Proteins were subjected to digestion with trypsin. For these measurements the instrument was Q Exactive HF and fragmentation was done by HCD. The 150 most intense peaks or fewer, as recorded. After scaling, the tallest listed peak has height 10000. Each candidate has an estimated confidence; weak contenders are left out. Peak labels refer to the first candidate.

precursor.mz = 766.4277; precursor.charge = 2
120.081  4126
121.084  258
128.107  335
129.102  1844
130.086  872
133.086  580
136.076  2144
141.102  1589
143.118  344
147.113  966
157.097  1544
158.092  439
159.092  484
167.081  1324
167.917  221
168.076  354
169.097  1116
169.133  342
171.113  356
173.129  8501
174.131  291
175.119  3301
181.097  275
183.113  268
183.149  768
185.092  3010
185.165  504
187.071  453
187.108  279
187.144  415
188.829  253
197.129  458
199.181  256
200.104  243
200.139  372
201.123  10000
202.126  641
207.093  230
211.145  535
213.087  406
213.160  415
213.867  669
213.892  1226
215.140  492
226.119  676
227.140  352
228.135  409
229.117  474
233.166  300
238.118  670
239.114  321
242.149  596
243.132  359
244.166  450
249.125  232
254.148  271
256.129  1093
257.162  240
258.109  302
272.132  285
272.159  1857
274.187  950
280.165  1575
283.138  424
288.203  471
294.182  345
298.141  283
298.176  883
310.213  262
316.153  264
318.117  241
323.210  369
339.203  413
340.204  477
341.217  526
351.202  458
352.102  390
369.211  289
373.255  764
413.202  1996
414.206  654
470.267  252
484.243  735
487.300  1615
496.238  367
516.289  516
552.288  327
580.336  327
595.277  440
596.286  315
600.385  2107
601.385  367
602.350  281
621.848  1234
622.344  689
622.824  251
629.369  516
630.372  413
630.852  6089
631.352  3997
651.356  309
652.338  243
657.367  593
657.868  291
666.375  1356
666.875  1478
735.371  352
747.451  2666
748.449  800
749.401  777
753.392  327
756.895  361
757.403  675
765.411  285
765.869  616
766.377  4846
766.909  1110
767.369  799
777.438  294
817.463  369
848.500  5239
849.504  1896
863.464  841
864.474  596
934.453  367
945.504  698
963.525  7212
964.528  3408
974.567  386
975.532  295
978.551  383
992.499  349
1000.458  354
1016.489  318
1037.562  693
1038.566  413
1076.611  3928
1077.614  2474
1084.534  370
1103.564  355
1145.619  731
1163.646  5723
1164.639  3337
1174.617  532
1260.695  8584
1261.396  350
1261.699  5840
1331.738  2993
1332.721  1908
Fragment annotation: 175.119: y1+ | 274.187: y2+ | 373.255: y3+ | 487.300: y4+ | 600.385: y5+ | 747.451: y6+ | 848.500: y7+ | 963.525: y8+ | 1076.611: y9+ | 1163.646: y10+ | 1260.695: y11+ | 630.852: y11++ | 1331.738: y12+ | 666.375: y12++ | 201.123: b2+ | 272.159: b3+ | 369.211: b4+ | 158.092: y1-NH3+ | 257.162: y2-NH3+ | 621.848: y11-H2O++ | 657.367: y12-H2O++ | 183.113: b2-H2O+ | 254.148: b3-H2O+ | 351.202: b4-H2O+ | 173.129: a2+ | 244.166: a3+ | 341.217: a4+ | 141.102: internal AP-CO | 143.118: internal VA-CO | 157.097: internal PS-CO | 167.081: internal PS-H2O | 169.097: internal AP | 171.113: internal VA | 185.092: internal PS | 200.139: internal LN-CO | 228.135: internal LN | 229.117: internal LD | 238.118: internal APS-H2O | 249.125: internal TF | 256.129: internal APS | 280.165: internal PSL-H2O | 298.141: internal SLD-H2O | 298.176: internal PSL | 316.153: internal SLD | 413.202: internal PSLD | 120.081: immonium F | 121.084: immonium F isotope | 174.131: a2+ isotope | 202.126: b2+ isotope | 414.206: internal PSLD isotope | 601.385: y5+ isotope | 622.344: y11-H2O++ isotope | 631.352: y11++ isotope | 657.868: y12-H2O++ isotope | 666.875: y12++ isotope | 748.449: y6+ isotope | 849.504: y7+ isotope | 964.528: y8+ isotope | 1077.614: y9+ isotope | 1164.639: y10+ isotope | 1261.699: y11+ isotope
Top hit: TVAPSLDTFLNVVR
Chance of being right: 0.99
Bonds covered: 12 of 13; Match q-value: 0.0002; Observed mass: 1530.841 Da; Stretches of unproven order: T1-V2